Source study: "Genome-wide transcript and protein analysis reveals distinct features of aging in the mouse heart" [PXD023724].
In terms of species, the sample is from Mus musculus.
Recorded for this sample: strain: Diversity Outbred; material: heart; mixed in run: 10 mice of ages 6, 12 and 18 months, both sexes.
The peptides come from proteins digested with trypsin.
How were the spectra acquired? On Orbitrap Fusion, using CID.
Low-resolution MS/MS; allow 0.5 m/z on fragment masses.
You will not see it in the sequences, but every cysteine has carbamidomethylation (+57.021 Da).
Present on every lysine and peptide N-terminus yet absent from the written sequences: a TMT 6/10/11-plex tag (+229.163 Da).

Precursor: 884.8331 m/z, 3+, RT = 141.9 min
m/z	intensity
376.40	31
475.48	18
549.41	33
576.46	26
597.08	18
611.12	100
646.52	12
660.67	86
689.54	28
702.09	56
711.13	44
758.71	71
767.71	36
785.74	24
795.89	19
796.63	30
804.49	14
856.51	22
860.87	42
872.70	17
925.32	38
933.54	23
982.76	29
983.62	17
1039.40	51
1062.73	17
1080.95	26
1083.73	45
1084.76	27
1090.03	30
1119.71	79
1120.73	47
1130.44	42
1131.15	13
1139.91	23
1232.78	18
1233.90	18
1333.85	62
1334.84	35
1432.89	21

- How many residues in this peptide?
  Number of residues: 20.

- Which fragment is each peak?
  376.40 is y1+; 475.48 is y2+; 576.46 is y3+; 689.54 is y4+; 804.49 is y5+; 933.54 is y6+; 1062.73 is y7+; 1119.71 is y8+; 1232.78 is y9+; 1333.85 is y10+; 1432.89 is y11+; 785.74 is y12++; 549.41 is b3+; 646.52 is b4+; 856.51 is b6+; 1083.73 is b8+; 611.12 is b9++; 660.67 is b10++; 711.13 is b11++; 767.71 is b12++; 795.89 is b13++; 860.87 is b14++; 925.32 is b15++; 982.76 is b16++; 1039.40 is b17++; 1090.03 is b18++; 758.71 is b12-H2O++; 1080.95 is b18-H2O++; 1130.44 is b19-H2O++; 702.09 is b11-H2O++ or y17+++; 1084.76 is b8+ M+1; 1120.73 is y8+ M+1; 1233.90 is y9+ M+1; 1334.84 is y10+ M+1

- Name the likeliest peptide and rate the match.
  1) GVYPPIQVHVTLGEEDLTVK [almost certain, 99%]